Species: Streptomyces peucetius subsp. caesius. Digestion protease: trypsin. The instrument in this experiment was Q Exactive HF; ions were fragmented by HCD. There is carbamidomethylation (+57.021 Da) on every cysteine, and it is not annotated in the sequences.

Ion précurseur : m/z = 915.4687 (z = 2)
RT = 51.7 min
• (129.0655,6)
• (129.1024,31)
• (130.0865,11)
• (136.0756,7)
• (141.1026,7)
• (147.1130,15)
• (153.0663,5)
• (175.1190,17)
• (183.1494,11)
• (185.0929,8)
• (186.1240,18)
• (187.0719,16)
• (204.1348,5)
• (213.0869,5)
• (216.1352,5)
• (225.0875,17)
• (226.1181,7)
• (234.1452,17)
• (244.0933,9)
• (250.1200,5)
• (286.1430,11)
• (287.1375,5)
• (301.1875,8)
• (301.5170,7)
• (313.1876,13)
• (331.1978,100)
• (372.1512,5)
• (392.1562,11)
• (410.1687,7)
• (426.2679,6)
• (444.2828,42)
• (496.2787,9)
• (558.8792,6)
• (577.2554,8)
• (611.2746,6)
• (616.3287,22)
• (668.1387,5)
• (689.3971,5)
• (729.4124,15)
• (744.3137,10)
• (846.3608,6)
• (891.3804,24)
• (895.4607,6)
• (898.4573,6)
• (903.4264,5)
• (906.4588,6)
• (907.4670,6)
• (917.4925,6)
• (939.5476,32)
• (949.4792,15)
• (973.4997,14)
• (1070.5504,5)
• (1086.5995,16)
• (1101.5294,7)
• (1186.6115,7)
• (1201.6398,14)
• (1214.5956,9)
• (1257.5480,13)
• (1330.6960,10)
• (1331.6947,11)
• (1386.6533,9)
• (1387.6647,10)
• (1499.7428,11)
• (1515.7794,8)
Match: GAGEGKEDFPILGDLPSK
Estimated confidence: high
Other candidates: none
Formula: C81H128N20O28; Explained intensity: 69%; Backbone bonds with an ion: 13 of 17; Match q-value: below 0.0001; Measured neutral mass: 1828.923 Da; Order taken from the database: G1-A2, G3-E4, P10-I11, G13-D14
Assigned peaks:
mz,ion
331.1978,y3
444.2828,y4
939.5476,y9
129.1024,y1-18
891.3804,b9
616.3287,y6
186.1240,internal GK
234.1452,y2
1086.5995,y10
187.0719,internal GE
729.4124,y7
147.1130,y1
1201.6398,y11
313.1876,y3-18
1331.6947,y12 M+1
1499.7428,b15
130.0865,y1-17
1330.6960,y12
744.3137,b8
1387.6647,b14 M+1
1386.6533,b14
496.2787,internal PILGD
1214.5956,b12
244.0933,internal GEG
185.0929,internal PS
1515.7794,y14
1101.5294,b11
1186.6115,a12
426.2679,y4-18
611.2746,b7-18
906.4588,p-18^2
129.0655,b2
372.1512,b5
216.1352,y2-18